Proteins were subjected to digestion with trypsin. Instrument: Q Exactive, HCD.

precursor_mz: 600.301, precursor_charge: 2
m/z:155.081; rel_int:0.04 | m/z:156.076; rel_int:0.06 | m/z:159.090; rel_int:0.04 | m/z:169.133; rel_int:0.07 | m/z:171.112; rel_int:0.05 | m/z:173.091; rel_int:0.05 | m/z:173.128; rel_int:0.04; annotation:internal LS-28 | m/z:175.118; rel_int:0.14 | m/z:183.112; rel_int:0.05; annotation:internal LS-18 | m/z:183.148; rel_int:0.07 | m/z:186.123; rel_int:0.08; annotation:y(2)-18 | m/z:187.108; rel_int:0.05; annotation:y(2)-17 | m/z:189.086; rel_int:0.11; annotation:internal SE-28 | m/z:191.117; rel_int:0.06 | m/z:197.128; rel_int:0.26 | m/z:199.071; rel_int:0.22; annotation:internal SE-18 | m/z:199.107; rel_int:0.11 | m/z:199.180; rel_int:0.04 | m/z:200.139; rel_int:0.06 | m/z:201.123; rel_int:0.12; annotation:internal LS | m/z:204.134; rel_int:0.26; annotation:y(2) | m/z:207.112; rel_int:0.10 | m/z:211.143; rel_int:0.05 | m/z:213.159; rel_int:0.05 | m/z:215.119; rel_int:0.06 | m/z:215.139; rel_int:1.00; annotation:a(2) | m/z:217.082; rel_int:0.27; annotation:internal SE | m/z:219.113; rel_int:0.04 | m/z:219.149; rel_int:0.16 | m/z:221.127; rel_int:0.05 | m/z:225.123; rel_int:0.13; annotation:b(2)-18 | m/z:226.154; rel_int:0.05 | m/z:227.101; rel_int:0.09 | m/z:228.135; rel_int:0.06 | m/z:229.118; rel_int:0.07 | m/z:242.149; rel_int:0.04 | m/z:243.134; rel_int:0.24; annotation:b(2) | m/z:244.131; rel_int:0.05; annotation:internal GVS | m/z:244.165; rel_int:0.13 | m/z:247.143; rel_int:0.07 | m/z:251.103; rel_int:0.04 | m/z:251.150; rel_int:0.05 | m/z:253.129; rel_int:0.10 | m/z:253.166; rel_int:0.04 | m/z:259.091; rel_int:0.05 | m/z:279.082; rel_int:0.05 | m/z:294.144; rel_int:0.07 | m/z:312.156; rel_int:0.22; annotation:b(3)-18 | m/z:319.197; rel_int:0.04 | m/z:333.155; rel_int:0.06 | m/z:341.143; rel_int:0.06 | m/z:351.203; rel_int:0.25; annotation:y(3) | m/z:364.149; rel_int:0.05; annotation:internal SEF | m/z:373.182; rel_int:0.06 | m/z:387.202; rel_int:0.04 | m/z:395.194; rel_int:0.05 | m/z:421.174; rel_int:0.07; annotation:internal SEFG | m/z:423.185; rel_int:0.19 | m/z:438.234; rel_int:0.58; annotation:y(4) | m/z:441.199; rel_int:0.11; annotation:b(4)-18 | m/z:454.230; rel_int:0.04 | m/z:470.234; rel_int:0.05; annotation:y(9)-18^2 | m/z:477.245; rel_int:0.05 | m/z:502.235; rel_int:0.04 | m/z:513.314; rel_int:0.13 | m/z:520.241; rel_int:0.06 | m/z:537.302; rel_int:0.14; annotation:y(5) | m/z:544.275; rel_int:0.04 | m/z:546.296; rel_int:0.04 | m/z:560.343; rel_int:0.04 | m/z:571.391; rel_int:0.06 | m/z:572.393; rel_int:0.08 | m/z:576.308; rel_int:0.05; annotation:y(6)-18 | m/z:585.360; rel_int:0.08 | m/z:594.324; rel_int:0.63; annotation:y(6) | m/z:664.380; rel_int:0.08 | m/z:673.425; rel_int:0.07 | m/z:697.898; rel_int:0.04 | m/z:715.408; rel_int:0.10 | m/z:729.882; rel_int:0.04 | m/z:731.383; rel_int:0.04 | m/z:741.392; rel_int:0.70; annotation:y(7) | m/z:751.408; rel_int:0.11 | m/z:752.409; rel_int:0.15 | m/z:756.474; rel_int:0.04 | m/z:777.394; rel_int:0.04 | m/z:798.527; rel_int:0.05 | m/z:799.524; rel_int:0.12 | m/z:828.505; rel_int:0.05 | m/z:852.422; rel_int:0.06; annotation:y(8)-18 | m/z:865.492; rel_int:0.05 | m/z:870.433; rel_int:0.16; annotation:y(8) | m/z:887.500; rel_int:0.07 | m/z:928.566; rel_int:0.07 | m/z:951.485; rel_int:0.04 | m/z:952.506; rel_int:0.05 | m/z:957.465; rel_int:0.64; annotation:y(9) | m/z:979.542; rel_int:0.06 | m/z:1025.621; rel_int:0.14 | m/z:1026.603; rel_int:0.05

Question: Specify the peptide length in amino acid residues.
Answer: It has 11 residues.

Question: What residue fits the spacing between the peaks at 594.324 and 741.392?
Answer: With a residue mass of 147.068, phenylalanine (F) matches the gap of 147.068.

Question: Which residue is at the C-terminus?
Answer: It is lysine (K).

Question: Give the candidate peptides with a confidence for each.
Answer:
1) ELSEFGVSFGK (confidence 0.99)

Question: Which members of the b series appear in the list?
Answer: b2.